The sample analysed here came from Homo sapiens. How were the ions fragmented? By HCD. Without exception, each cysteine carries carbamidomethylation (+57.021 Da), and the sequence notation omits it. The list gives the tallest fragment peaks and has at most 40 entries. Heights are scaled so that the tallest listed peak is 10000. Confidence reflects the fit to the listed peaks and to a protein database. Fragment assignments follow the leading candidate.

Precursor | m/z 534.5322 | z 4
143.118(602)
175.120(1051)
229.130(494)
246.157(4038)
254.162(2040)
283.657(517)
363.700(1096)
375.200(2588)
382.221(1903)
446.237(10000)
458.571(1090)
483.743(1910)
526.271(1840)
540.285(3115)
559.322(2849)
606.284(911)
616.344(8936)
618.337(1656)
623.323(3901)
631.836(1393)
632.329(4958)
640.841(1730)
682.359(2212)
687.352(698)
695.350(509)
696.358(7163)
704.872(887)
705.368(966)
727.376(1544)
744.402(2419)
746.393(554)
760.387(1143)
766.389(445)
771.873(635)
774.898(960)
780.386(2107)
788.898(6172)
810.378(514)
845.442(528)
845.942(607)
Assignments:
- y1 +R, 175.120
- y2 +A, 246.157
- y3 +E, 375.200
- y4 +A, 446.237
- y5 +L, 559.322
- y6 +G, 616.344
- y7 +Q, 744.402
- b2 +RP, 254.162
- b3 +Q, 382.221
- b5++ +PS, 283.657
- b6 +E, 695.350
- b7 +D, 810.378
- b8++ +R, 483.743
- b9++ +L, 540.285
- b11++ +PS, 632.329
- b12++ +Q, 696.358
- b13++ +Q, 760.387
- b14++ +G, 788.898
- b14+++, 526.271
- b15++ +L, 845.442
- y2-NH3, 229.130
- y7-NH3, 727.376
- y7-H2O++, 363.700
- b11-H2O++, 623.323
- b12-H2O++, 687.352
- b14-NH3++, 780.386
- b15++ isotope, 845.942
Plausible peptides: {"RPQPSEDRLPSQQGLAEAR": 0.99}
Modifications: none; Molecular formula: C88H147N31O31; Calculated mass: 2134.0879 Da; Precursor error: +5.5 ppm; Matched intensity: 84%; Backbone bonds with an ion: 15 of 18; From protein: Phosphatidylinositol-3,5-bisphosphate 3-phosphatase MTMR14 (MTMR14, Q8NCE2); Position in protein: 493-511; Measured neutral mass: 2134.100 Da